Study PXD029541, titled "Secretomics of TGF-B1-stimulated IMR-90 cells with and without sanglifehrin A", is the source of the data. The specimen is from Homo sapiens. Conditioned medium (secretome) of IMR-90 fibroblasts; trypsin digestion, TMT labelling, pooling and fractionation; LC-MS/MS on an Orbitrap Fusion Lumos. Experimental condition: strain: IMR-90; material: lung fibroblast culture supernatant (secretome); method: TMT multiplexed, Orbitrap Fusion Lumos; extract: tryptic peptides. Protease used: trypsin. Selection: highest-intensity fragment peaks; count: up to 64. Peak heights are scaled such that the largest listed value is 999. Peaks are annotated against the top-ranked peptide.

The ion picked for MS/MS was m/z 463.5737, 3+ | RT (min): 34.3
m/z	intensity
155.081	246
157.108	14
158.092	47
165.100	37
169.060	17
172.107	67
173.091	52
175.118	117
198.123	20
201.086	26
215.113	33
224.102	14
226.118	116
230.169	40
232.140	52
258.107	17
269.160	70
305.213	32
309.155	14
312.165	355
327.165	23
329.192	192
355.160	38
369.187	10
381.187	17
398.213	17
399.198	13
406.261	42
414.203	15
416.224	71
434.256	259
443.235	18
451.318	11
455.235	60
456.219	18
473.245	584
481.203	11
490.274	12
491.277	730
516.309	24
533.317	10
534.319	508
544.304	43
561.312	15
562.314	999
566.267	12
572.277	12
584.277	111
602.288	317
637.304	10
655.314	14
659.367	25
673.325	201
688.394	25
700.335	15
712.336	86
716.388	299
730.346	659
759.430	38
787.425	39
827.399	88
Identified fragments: 562.314 [b3], 491.277 [b2], 730.346 [y8], 473.245 [y5], 534.319 [a3], 312.165 [y3-NH3], 602.288 [y6], 716.388 [b5], 434.256 [b1], 155.081 [internal PG], 673.325 [y7], 329.192 [y3], 175.118 [y1], 226.118 [internal GAP], 584.277 [y6-H2O], 827.399 [y9], 712.336 [y8-H2O], 416.224 [y4], 455.235 [y5-H2O], 173.091 [internal AE-CO], 232.140 [y2], 158.092 [y1-NH3], 544.304 [b3-H2O], 406.261 [a1], 787.425 [b6], 355.160 [internal PGAE], 759.430 [a6], 165.100 [y3 2+], 215.113 [y2-NH3], 305.213 [intact tag], 201.086 [internal AE], 659.367 [b4], 688.394 [a5], 456.219 [y5-NH3], 258.107 [internal GAE], 398.213 [y4-H2O], 414.203 [y9 2+], 655.314 [y7-H2O], 157.108 [y1-H2O], 399.198 [y4-NH3]
Possible peptides:
- [+304.2071]-EGAPGAEGSPGR (prob. 99%)
PTMs: a TMTpro tag on the N-terminus
Elemental formula: C51[13C]7H94N16[15N]2O21
Theoretical neutral mass: 1387.7016 Da
Bond coverage: 11 of 11
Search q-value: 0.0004
Protein match: Collagen alpha-1(I) chain (COL1A1, P02452)
Protein positions: 1015-1026
Taxon: Homo sapiens
Neutral mass: 1387.699 Da
Residues the ladder does not order: none